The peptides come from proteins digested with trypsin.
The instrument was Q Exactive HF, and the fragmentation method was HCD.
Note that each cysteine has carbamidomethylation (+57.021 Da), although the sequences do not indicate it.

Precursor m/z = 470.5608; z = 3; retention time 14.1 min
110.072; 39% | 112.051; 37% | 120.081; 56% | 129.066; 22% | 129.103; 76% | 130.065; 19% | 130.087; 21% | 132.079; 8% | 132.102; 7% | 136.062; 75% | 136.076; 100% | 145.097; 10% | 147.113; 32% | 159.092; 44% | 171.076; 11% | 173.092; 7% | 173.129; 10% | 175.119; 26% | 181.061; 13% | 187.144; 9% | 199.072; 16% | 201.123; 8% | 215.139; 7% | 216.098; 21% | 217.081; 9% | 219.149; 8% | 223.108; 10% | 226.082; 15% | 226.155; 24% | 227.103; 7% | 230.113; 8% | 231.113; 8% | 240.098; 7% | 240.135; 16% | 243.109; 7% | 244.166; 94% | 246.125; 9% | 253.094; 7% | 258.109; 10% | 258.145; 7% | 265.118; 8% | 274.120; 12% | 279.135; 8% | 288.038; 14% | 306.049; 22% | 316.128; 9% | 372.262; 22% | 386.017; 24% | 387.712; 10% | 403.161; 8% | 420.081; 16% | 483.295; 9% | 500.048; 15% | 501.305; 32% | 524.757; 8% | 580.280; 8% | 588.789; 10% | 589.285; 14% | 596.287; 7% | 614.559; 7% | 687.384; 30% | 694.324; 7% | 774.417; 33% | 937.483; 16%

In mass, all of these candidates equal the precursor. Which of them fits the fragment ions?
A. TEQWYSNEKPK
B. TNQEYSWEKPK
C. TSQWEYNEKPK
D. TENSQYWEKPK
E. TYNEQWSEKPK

The answer is B.

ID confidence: 0.99
Ions assigned: 129.103 (y1-18), 130.087 (y1-17), 136.076 (immonium Y), 147.113 (y1), 159.092 (immonium W), 199.072 (b2-17), 216.098 (b2), 226.155 (y2-18), 230.113 (internal QE-28), 240.098 (internal QE-18), 240.135 (internal EK-18), 243.109 (internal NQ), 244.166 (y2), 246.125 (internal SW-28), 258.109 (internal QE), 258.145 (internal EK), 274.120 (internal SW), 316.128 (internal WE), 372.262 (y3), 387.712 (y6(2+)), 403.161 (internal SWE), 483.295 (y4-18), 501.305 (y4), 524.757 (y8-18(2+)), 588.789 (y9-18(2+)), 589.285 (y9-17(2+)), 687.384 (y5), 774.417 (y6), 937.483 (y7)